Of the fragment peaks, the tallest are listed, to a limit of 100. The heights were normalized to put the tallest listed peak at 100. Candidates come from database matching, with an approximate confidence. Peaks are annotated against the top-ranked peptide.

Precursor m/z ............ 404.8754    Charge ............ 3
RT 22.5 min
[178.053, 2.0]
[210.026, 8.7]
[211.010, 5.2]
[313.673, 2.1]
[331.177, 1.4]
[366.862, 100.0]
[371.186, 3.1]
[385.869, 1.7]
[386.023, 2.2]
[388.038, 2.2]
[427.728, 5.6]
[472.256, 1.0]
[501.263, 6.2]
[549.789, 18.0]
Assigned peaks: y5²⁺ 313.673; y9³⁺ 366.862; y6²⁺ 371.186; y10³⁺ 385.869; y7²⁺ 427.728; b5 472.256; y8²⁺ 501.263; y9²⁺ 549.789
ID: GGPFIDSLNHR
Estimated probability: 0.99
PTMs: none; Elemental formula: C53H81N17O16; Mass error: -0.3 ppm; Backbone bonds with an ion: 6 of 10; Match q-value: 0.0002; Measured neutral mass: 1211.604 Da

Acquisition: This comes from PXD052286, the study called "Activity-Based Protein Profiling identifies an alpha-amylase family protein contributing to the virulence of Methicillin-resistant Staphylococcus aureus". Species sampled: Staphylococcus aureus. Recorded for this sample: strain: USA300 JE2; material: cells; medium: tryptic soy agar with 100 mM MgCl2; time: 24 h growth; extract: streptavidin enrichment of probe-labelled proteins. Proteins were subjected to digestion with trypsin. Instrument and fragmentation method: LTQ Orbitrap, CID.